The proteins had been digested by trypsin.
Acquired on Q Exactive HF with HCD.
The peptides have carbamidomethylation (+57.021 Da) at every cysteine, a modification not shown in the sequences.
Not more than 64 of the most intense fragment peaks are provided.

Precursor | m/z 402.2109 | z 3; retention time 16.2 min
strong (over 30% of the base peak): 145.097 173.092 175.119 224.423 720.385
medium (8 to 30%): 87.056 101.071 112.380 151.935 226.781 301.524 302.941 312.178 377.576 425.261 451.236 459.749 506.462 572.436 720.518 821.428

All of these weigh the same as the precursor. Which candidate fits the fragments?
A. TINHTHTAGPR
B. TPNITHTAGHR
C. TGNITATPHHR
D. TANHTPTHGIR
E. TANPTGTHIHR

E, i.e. TANPTGTHIHR.

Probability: 99%
Fragment matches:
| m/z | ion |
|---|---|
| 87.056 | N immonium |
| 145.097 | a2 |
| 173.092 | b2 |
| 175.119 | y1 |
| 312.178 | y2 |
| 425.261 | y3 |
| 451.236 | y8-NH3^2+ |
| 459.749 | y8^2+ |
| 720.385 | y6 |
| 821.428 | y7 |